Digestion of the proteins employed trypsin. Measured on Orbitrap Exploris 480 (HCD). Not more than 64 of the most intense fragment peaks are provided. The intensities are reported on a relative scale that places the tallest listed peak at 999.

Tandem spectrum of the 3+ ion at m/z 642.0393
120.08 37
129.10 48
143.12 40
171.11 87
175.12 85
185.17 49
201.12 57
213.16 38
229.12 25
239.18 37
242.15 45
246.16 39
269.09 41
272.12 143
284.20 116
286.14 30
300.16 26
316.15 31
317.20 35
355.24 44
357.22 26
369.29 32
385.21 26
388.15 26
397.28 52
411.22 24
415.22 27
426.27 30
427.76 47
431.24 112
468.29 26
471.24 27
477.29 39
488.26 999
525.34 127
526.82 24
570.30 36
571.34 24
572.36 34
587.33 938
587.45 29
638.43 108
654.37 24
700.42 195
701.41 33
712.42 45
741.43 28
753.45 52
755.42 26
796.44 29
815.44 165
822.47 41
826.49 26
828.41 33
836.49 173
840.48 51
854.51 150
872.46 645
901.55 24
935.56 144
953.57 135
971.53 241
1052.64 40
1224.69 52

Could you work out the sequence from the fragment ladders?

The precursor appears at m/z 642.0393 with charge 3+; its neutral mass is 1923.096 Da.

From a start of water plus a proton (19.018), the y ions read from the C-terminal end:
y1 175.12: +156.10 = R
y2 246.16: +71.04 = A
y3 317.20: +71.04 = A
y4 431.24: +114.04 = N
y5 488.26: +57.02 = G
y6 587.33: +99.07 = V
y7 700.42: +113.09 = L/I
y8 815.44: +115.02 = D
y9 872.46: +57.02 = G
y10 971.53: +99.07 = V
Final y -> MH+: 952.57 = a gap of unknown composition

Beginning at a proton (1.007), read the b ions from the N-terminus:
b2 171.11: +170.10 = a mass that would fit A + V, or G + L/I
b3 284.20: +113.09 = L/I
b4 397.28: +113.08 = L/I
b5 525.34: +128.06 = Q
b6 638.43: +113.09 = L/I
b7 753.45: +115.02 = D
b8 854.51: +101.06 = T
b9 953.57: +99.06 = V
b10 1052.64: +99.07 = V
b12 1224.69: +172.05 = a mass that would fit D + G

What the steps support is [gap 170.10]LLQLDTVVGDLVGNAAR; they leave the rest open. Any L could be I.

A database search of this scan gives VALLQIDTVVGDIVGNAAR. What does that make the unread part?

VA weighs 170.106, for the gap of 170.10.
Total: 1923.079 Da calculated, 1923.096 Da from the precursor.

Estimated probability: 99%
Marked peaks: 143.12 = a2, 171.11 = b2, 175.12 = y1, 185.17 = internal-IV-CO, 201.12 = internal-TV, 213.16 = internal-IV, 229.12 = internal-ID, 242.15 = internal-LQ, 246.16 = y2, 272.12 = internal-VGD, 284.20 = b3, 286.14 = internal-GDI, 316.15 = internal-DTV, 317.20 = y3, 355.24 = internal-LLQ, 369.29 = a4, 385.21 = internal-VGDI, 397.28 = b4, 415.22 = internal-DTVV, 426.27 = internal-ALLQ, 431.24 = y4, 471.24 = y5-NH3, 488.26 = y5, 525.34 = b5, 570.30 = y6-NH3, 587.33 = y6, 638.43 = b6, 700.42 = y7, 753.45 = b7, 755.42 = y15-H2O²⁺, 815.44 = y8, 836.49 = b8-H2O, 854.51 = b8, 872.46 = y9, 935.56 = b9-H2O, 953.57 = b9, 971.53 = y10, 1052.64 = b10, 1224.69 = b12